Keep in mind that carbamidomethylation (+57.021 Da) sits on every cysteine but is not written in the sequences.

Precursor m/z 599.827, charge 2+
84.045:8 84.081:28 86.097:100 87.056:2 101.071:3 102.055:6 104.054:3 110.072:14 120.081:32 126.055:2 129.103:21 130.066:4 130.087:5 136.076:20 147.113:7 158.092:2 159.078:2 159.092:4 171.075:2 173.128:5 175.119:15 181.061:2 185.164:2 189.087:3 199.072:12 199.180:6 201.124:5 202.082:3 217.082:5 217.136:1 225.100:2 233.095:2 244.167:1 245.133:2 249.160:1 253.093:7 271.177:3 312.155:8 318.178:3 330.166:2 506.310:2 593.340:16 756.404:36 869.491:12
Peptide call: ESLIYSAFLR
ID confidence: confident, 99%
Mods: none
Bond coverage: 6 of 9
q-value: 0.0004
Observed mass: 1197.639 Da
Assigned peaks: [(175.119, "y1"), (506.310, "y4"), (593.340, "y5"), (756.404, "y6"), (869.491, "y7"), (217.082, "b2"), (330.166, "b3"), (158.092, "y1-NH3"), (271.177, "y2-NH3"), (199.072, "b2-H2O"), (312.155, "b3-H2O"), (102.055, "a1"), (189.087, "a2"), (159.078, "int SA"), (173.128, "int SL-CO"), (201.124, "int SL"), (84.045, "imm E-H2O"), (86.097, "imm L/I"), (120.081, "imm F"), (136.076, "imm Y")]

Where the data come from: Origin (species): Arabidopsis thaliana. Recorded for this sample: strain: Col-0; material: roots; treatment: naphthyl acetic acid; dose: 5 µM; time: 3 days after treatment (17 days growth); medium: 0.3x Murashige and Skoog, 1% sucrose, liquid; extract: anti-GFP co-immunoprecipitation of crosslinked microsomes. Enzyme: trypsin. Measured on Q Exactive.